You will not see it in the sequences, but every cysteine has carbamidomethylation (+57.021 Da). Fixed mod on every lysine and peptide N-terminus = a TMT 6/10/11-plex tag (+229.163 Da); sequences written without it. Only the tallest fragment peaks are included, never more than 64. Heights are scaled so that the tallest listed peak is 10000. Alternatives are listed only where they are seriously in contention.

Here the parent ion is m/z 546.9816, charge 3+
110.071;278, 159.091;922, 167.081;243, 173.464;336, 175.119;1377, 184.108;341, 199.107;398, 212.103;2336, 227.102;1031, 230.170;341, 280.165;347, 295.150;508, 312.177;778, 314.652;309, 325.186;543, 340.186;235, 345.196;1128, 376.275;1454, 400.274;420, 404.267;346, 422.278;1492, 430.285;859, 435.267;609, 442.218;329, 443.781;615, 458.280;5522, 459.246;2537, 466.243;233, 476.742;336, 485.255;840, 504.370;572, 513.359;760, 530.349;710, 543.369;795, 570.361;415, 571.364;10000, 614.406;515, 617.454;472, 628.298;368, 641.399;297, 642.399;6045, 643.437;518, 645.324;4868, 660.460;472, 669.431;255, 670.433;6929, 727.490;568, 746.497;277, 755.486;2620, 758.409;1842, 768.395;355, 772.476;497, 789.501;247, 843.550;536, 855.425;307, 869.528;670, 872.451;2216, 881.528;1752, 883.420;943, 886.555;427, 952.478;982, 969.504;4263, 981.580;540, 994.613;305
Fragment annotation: imm H 110.071, imm W 159.091, y1 175.119, internal-PN-CO 184.108, internal-PN 212.103, intact tag 230.170, y2-NH3 295.150, y2 312.177, y4-NH3++ 314.652, internal-PNI 325.186, b1 345.196, a2 430.285, y3-NH3 442.218, b2 458.280, y3 459.246, y7-NH3++ 476.742, y7++ 485.255, a3 543.369, b3 571.364, y4-NH3 628.298, y4 645.324, b4 670.433, y5 758.409, y6-NH3 855.425, y6 872.451, b6 881.528, y7-NH3 952.478, y7 969.504, b7 994.613
Shortlist:
- DIIVPNIWFHR: 0.99
Elemental formula: C76[13C]4H120N19[15N]O17
Explained intensity: 67%
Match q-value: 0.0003
Observed mass: 1637.923 Da
Order taken from the database: none

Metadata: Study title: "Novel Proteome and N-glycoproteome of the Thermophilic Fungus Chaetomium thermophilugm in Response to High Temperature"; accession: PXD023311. Source species: Thermochaetoides thermophila. Sample details: strain: CGMCC 3.17990; material: mycelium; medium: CCM medium; time: 3 days growth; temperature: 30, 50 and 55 °C mixed in one TMT set; fraction: 8. Protease for the digest: trypsin. Acquisition: HCD on Q Exactive Plus.